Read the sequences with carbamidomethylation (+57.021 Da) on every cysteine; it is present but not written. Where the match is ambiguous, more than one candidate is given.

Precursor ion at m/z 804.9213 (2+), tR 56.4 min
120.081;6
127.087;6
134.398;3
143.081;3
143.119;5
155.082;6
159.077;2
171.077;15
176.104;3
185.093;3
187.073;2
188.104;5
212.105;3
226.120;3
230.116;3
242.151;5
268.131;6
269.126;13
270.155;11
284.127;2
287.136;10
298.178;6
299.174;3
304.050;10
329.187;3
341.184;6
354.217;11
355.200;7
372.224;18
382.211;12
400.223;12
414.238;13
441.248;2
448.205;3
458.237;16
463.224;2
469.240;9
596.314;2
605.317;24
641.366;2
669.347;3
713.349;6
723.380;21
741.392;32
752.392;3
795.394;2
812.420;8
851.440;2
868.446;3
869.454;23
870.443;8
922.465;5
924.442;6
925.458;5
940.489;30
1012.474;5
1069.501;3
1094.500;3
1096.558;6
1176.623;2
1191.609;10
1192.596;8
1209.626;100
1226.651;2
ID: GATGLP[Oxidation]GVAGAP[Oxidation]GLP[Oxidation]GP[Oxidation]R, probability 70%
Observed mass: 1607.828 Da
Explained peaks: internal P[Oxidation]G-CO (143.081), internal TG (159.077), internal P[Oxidation]G (171.077), internal AP[Oxidation] (185.093), b3-H2O (212.105), b3 (230.116), b4-H2O (269.126), y2-H2O (270.155), internal P[Oxidation]GP[Oxidation] (284.127), b4 (287.136), internal VAGA (299.174), internal GLP[Oxidation]G (341.184), internal AP[Oxidation]GL (355.200), a5 (372.224), b5-H2O (382.211), b5 (400.223), y4 (458.237), internal P[Oxidation]GVAGA (469.240), y13++ (605.317), a8 (641.366), b8 (669.347), y7 (741.392), y8-NH3 (795.394), y8 (812.420), b11 (868.446), y9 (869.454), y10 (940.489), y12 (1096.558), y13-NH3 (1192.596), y13 (1209.626)

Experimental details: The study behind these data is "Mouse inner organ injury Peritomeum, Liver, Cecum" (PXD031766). Source species: Mus musculus. The sample: strain: C57BL/6J; genotype: wild type; material: peritoneum; site: original labeled patch; treatment: surface matrix labeling with NHS-biotin and distant injury; time: 24 hours post injury; extract: streptavidin pulldown of biotin-labeled matrix. Enzymatic digestion was performed using trypsin. Acquisition details: instrument Q Exactive HF, fragmentation HCD.